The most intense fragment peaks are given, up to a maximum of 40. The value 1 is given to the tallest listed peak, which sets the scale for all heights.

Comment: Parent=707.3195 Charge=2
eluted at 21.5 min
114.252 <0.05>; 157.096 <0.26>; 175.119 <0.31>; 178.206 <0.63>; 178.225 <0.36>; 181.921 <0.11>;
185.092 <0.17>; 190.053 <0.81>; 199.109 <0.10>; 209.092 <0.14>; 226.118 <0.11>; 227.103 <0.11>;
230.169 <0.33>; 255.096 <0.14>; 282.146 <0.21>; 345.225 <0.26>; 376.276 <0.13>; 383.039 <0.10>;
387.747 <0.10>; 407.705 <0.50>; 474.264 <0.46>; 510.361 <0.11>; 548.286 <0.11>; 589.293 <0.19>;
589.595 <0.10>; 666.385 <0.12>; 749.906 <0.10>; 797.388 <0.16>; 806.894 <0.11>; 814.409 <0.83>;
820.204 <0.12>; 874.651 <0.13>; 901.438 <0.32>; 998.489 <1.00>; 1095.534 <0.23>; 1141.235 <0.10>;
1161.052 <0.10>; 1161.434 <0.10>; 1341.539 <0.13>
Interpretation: (ac)-M(ox)EPPSPQDEGLR
Estimated confidence: 99%
Precursor error: +0.2 ppm; Bonds covered: 9 of 11; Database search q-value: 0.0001; Precursor neutral mass: 1412.624 Da
Assignments:
- PS-CO internal, 157.096
- y1, 175.119
- PS internal, 185.092
- b1, 190.053
- EP-CO internal, 199.109
- EP-H2O internal, 209.092
- PQ internal, 226.118
- EP internal, 227.103
- b2-CH4SO, 255.096
- PPS internal, 282.146
- y3, 345.225
- y7++, 407.705
- y4, 474.264
- y5, 589.293
- y7, 814.409
- y8, 901.438
- y9, 998.489
- y10, 1095.534

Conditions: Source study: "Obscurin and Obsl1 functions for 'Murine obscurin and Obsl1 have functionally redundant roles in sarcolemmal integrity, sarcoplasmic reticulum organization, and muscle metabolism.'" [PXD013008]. Species: Mus musculus. Enzyme used for proteolysis: trypsin. Mass spectrometer LTQ Orbitrap Elite, fragmentation HCD.